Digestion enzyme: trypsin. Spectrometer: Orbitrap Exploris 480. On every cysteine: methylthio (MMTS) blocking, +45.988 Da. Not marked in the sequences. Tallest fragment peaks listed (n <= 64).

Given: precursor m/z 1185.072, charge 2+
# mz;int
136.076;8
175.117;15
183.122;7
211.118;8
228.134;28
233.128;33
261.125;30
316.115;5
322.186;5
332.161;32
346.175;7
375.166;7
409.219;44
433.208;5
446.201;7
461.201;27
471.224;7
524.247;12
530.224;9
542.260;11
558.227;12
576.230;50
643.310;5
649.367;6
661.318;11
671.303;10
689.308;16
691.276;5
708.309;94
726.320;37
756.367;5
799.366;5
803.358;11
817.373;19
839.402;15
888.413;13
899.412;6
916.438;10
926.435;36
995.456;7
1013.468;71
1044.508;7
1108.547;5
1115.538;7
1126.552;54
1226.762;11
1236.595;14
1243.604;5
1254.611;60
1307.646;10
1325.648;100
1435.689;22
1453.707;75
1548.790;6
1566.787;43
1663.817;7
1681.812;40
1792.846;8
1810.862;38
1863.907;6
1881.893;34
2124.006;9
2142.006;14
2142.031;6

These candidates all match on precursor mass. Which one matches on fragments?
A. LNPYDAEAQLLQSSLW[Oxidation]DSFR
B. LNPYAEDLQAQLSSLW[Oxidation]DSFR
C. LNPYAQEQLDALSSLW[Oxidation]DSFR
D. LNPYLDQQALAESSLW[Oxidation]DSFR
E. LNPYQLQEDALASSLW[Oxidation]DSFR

B
Number of matched b and y ions: 15 for A, 23 for B, 14 for C, 11 for D and 11 for E.

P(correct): 90%
Labelled peaks:
y1+ 175.12
y2+ 322.19
y3+ 409.22
y4+ 524.25
y5+ 726.32
y6+ 839.40
y7+ 926.44
y8+ 1013.47
y9+ 1126.55
y10+ 1254.61
y11+ 1325.65
y12+ 1453.71
y13+ 1566.79
y14+ 1681.81
y15+ 1810.86
y16+ 1881.89
y18+ 2142.01
b2+ 228.13
b7+ 803.36
b8+ 916.44
b9+ 1044.51
b10+ 1115.54
b11+ 1243.60
y5-H2O+ 708.31
y8-H2O+ 995.46
y9-H2O+ 1108.55
y10-H2O+ 1236.60
y11-H2O+ 1307.65
y12-H2O+ 1435.69
y13-H2O+ 1548.79
y14-H2O+ 1663.82
y15-H2O+ 1792.85
y18-H2O+ 2124.01
b4-NH3+ 471.22
b5-NH3+ 542.26
b6-NH3+ 671.30
b8-NH3+ 899.41
int PY-CO 233.13
int PY 261.13
int AED 316.12
int PYA 332.16
int NPY 375.17
int NPYA 446.20
int PYAE 461.20
int PYAED 576.23
imm(Y) 136.08